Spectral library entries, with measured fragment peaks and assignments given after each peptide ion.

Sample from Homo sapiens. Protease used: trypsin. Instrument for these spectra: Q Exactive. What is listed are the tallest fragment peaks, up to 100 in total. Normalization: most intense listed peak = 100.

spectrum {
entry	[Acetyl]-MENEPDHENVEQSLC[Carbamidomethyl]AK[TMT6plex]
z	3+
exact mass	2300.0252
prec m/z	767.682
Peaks
mz:230.170 int:100 = cleaved tag
mz:376.275 int:69 = y1
mz:699.348 int:68
mz:110.071 int:58 = Imm-H
mz:607.342 int:57 = y3
mz:136.075 int:50
mz:416.233 int:47
mz:487.270 int:45
mz:447.311 int:39 = y2
mz:175.118 int:34
mz:835.378 int:24
mz:827.406 int:23
mz:656.343 int:20
mz:199.071 int:19
mz:397.205 int:18
mz:589.329 int:18 = y3-18
mz:301.207 int:17
mz:226.082 int:16
mz:247.128 int:16
mz:611.856 int:16
mz:481.270 int:16
mz:962.373 int:15
mz:198.087 int:15
mz:793.405 int:14
mz:593.231 int:13
mz:213.086 int:13
mz:818.399 int:13
mz:345.196 int:12
mz:998.446 int:12
mz:181.060 int:12
mz:244.092 int:11
mz:946.459 int:11
mz:146.063 int:11 = a1
mz:970.448 int:11
mz:1380.523 int:10
mz:240.097 int:10
mz:807.457 int:10 = y5
mz:210.024 int:10
mz:495.266 int:10
mz:173.149 int:10
mz:490.318 int:10
mz:169.133 int:10
mz:1138.411 int:9 = b9
mz:674.440 int:9
mz:273.211 int:9
mz:445.732 int:9
mz:383.119 int:9
mz:720.426 int:9 = y4
mz:267.108 int:9
mz:561.355 int:9
mz:365.108 int:9
mz:184.096 int:9
mz:120.080 int:9
mz:217.081 int:9
mz:174.058 int:8 = b1
mz:216.097 int:8
mz:115.086 int:8
mz:133.042 int:8 = Imm-C(cam)
mz:173.070 int:8
mz:459.276 int:8
mz:474.239 int:8
mz:197.128 int:8
mz:771.389 int:8
mz:847.353 int:8
mz:153.065 int:8
mz:718.307 int:8
mz:1083.517 int:8
mz:201.122 int:8
mz:171.076 int:8
mz:504.332 int:7
mz:173.128 int:7
mz:310.102 int:7
mz:460.225 int:7
mz:1129.481 int:7
mz:229.117 int:7
mz:156.076 int:7
mz:186.152 int:7
mz:224.102 int:7
mz:185.091 int:7
mz:770.385 int:7
mz:116.070 int:7
mz:551.808 int:7
mz:158.092 int:7
mz:314.098 int:6
mz:929.433 int:6
mz:318.166 int:6
mz:1024.371 int:6 = b8
mz:704.355 int:6
mz:490.263 int:6
mz:355.124 int:6
mz:433.296 int:6
mz:789.437 int:6
mz:647.321 int:6
mz:248.180 int:6
mz:660.304 int:6
mz:505.318 int:6
mz:803.395 int:6
mz:401.130 int:6
mz:212.102 int:6
mz:690.313 int:6
}
Match probability: 0.99

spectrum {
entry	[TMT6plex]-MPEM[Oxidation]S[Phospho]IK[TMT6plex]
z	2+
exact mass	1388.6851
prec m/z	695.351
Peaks
mz:230.170 int:100 = cleaved tag
mz:361.210 int:33 = b1
mz:333.215 int:26 = a1
mz:867.511 int:25
mz:376.275 int:24 = y1
mz:614.360 int:16
mz:641.417 int:13
mz:188.159 int:12
mz:623.367 int:12
mz:885.522 int:10
mz:110.071 int:9
mz:1070.587 int:9
mz:176.159 int:9
mz:584.359 int:7
mz:489.358 int:7 = y2
mz:248.180 int:7
mz:587.305 int:7 = b3
mz:558.380 int:6 = y3-98
mz:175.156 int:6
mz:559.310 int:6 = a3
mz:1069.589 int:5
mz:227.102 int:5
mz:199.107 int:5
mz:1088.599 int:4
mz:175.119 int:4
mz:739.361 int:4
mz:710.390 int:4
mz:571.342 int:3
mz:770.459 int:3
mz:1087.597 int:3
mz:345.197 int:3
mz:136.075 int:3
mz:273.212 int:3
mz:849.503 int:3
mz:998.555 int:3
mz:659.430 int:2
mz:638.851 int:2
mz:931.514 int:2 = y6-98
mz:576.392 int:2
mz:310.139 int:2
mz:464.250 int:2
mz:167.081 int:2
mz:501.307 int:2
mz:646.365 int:2 = precursor-98^2+
mz:159.133 int:2
mz:158.092 int:2
mz:824.454 int:2
mz:181.096 int:2
mz:301.243 int:2
mz:158.136 int:2
mz:229.166 int:2
mz:728.398 int:2
mz:644.344 int:2
mz:158.129 int:2
mz:183.149 int:2
mz:115.086 int:2
mz:458.263 int:2 = b2
mz:772.404 int:2
mz:238.154 int:2
mz:228.154 int:2
mz:359.248 int:2 = y1-17
mz:317.201 int:1
mz:852.449 int:1
mz:229.186 int:1
mz:386.258 int:1
mz:473.328 int:1
mz:870.458 int:1
mz:511.298 int:1
mz:809.470 int:1
mz:670.343 int:1 = b4-64
mz:505.320 int:1
mz:115.115 int:1
mz:379.160 int:1
mz:156.114 int:1
mz:112.086 int:1
mz:397.170 int:1
mz:709.383 int:1
mz:1232.662 int:1
mz:913.498 int:1
mz:1052.576 int:1
mz:467.265 int:1
mz:580.351 int:1
mz:218.149 int:1
mz:171.112 int:1
mz:705.419 int:1 = y4-98
mz:798.442 int:1
mz:444.265 int:1
mz:729.386 int:1
mz:155.117 int:1
mz:241.081 int:1
mz:374.136 int:1 = int. PEM[Oxidation]
mz:656.382 int:1
mz:195.076 int:1
mz:443.160 int:1
mz:808.470 int:1
mz:427.287 int:1
mz:457.297 int:1
mz:1016.566 int:1
mz:1115.583 int:1
mz:141.102 int:1
}
Match probability: 0.99

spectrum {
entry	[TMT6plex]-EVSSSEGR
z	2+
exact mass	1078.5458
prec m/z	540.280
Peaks
mz:175.119 int:100 = y1
mz:230.170 int:78 = cleaved tag
mz:232.140 int:68 = y2
mz:922.428 int:63
mz:359.212 int:59 = b1
mz:158.092 int:53 = y1-17
mz:921.429 int:37
mz:331.217 int:34 = a1
mz:112.087 int:32 = Imm-R-17
mz:721.346 int:32 = y7
mz:545.313 int:25 = b3
mz:116.070 int:24
mz:458.281 int:23 = b2
mz:115.087 int:23
mz:215.114 int:20 = y2-17
mz:632.344 int:20 = b4
mz:188.160 int:18
mz:904.403 int:17
mz:701.367 int:17 = b5-18
mz:719.376 int:16 = b5
mz:691.382 int:15 = a5
mz:614.334 int:15 = b4-18
mz:110.071 int:14
mz:850.390 int:13
mz:622.279 int:13 = y6
mz:430.285 int:13 = a2
mz:604.350 int:13 = a4
mz:618.300 int:12
mz:172.108 int:12
mz:617.297 int:11
mz:848.417 int:11 = b6
mz:462.230 int:11
mz:519.261 int:11
mz:173.092 int:10
mz:176.159 int:10
mz:157.108 int:10 = y1-18
mz:510.263 int:10
mz:446.243 int:9
mz:820.428 int:9 = a6
mz:633.302 int:9
mz:166.114 int:9
mz:314.193 int:8
mz:217.082 int:8 = int. SE
mz:703.335 int:8 = y7-18
mz:488.255 int:8
mz:602.335 int:7
mz:202.083 int:7
mz:720.340 int:7
mz:172.060 int:7
mz:863.414 int:7
mz:198.087 int:6
mz:903.417 int:6
mz:527.303 int:6 = b3-18
mz:531.769 int:6 = precursor-17^2+
mz:576.284 int:6
mz:862.400 int:6
mz:361.183 int:6 = y3
mz:320.680 int:6
mz:326.145 int:5
mz:466.241 int:5
mz:517.318 int:5 = a3
mz:535.249 int:5 = y5
mz:259.140 int:5
mz:448.214 int:5 = y4
mz:717.381 int:5
mz:187.107 int:4 = int. VS
mz:692.341 int:4
mz:765.322 int:4
mz:589.304 int:4
mz:132.069 int:4
mz:159.112 int:4 = int. VS-28
mz:201.087 int:4
mz:175.156 int:4
mz:241.081 int:4
mz:272.153 int:4
mz:274.102 int:4 = int. SEG
mz:157.061 int:4 = int. SS-18
mz:517.236 int:4 = y5-18
mz:175.071 int:4 = int. SS
mz:830.406 int:4 = b6-18
mz:199.071 int:4 = int. SE-18
mz:158.136 int:4
mz:226.082 int:4
mz:623.326 int:4
mz:171.076 int:4
mz:276.166 int:4
mz:605.311 int:4
mz:665.332 int:4
mz:861.391 int:4
mz:531.277 int:4 = precursor-18^2+
mz:113.071 int:3
mz:197.103 int:3
mz:301.059 int:3
mz:748.322 int:3
mz:286.103 int:3
mz:404.234 int:3
mz:189.087 int:3 = int. SE-28
mz:518.221 int:3 = y5-17
mz:259.092 int:3
mz:461.730 int:3
}
Match probability: 0.99

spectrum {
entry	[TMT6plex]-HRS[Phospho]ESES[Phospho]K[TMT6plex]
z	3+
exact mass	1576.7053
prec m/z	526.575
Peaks
mz:230.170 int:100 = cleaved tag
mz:463.308 int:52
mz:612.819 int:51
mz:467.261 int:45
mz:621.825 int:43
mz:461.257 int:42
mz:661.371 int:31 = y4-98
mz:376.275 int:29 = y1
mz:296.679 int:28 = b3-98^2+
mz:367.229 int:24 = b1
mz:361.200 int:22 = b4-98^2+
mz:347.203 int:20
mz:112.087 int:20 = Imm-R-17
mz:592.351 int:19 = b3-98
mz:621.325 int:19
mz:176.159 int:19
mz:175.119 int:17
mz:110.071 int:16 = Imm-H
mz:188.160 int:16
mz:612.319 int:16
mz:241.157 int:14
mz:603.810 int:14
mz:574.340 int:13 = y3-98
mz:356.208 int:13
mz:115.087 int:13
mz:790.414 int:12 = y5-98
mz:339.234 int:12 = a1
mz:366.244 int:11
mz:859.438 int:11
mz:253.655 int:11 = b2-17^2+
mz:158.136 int:11
mz:1067.504 int:11
mz:384.255 int:11
mz:291.687 int:10
mz:262.169 int:10 = b2^2+
mz:395.711 int:10 = y5-98^2+
mz:481.308 int:10
mz:370.204 int:9
mz:506.304 int:9 = b2-17
mz:338.690 int:9
mz:576.802 int:9
mz:512.754 int:9
mz:455.252 int:9
mz:404.717 int:8 = b5-98^2+
mz:643.360 int:8
mz:877.445 int:8
mz:198.135 int:8
mz:175.156 int:8
mz:266.663 int:8
mz:630.832 int:7
mz:288.166 int:7
mz:446.236 int:7
mz:181.108 int:7
mz:159.133 int:7
mz:444.701 int:7 = y5^2+
mz:157.108 int:7
mz:368.261 int:7
mz:1083.516 int:7
mz:170.120 int:7
mz:113.071 int:7
mz:1065.509 int:6
mz:171.076 int:6
mz:181.060 int:6
mz:473.264 int:6
mz:772.405 int:6
mz:216.124 int:6
mz:345.668 int:5 = b3^2+
mz:247.196 int:5
mz:469.240 int:5 = b6-98^2+
mz:679.383 int:5
mz:521.760 int:5
mz:517.277 int:5
mz:523.331 int:5 = b2
mz:1085.514 int:5
mz:180.076 int:5
mz:447.597 int:5
mz:540.358 int:5
mz:158.129 int:5
mz:585.807 int:5
mz:445.297 int:5 = y2-98
mz:594.804 int:5
mz:773.396 int:5
mz:421.708 int:4
mz:441.923 int:4
mz:508.273 int:4
mz:460.231 int:4
mz:467.229 int:4
mz:447.264 int:4
mz:155.117 int:4
mz:387.199 int:4
mz:331.670 int:4
mz:597.810 int:4
mz:209.103 int:4
mz:164.082 int:4
mz:116.071 int:4
mz:437.722 int:4
mz:390.719 int:4
mz:139.098 int:4
mz:313.244 int:4
mz:503.748 int:4
}
Match probability: 0.90
Other possibilities: [TMT6plex]-HRS[Phospho]ES[Phospho]ESK[TMT6plex], 0.10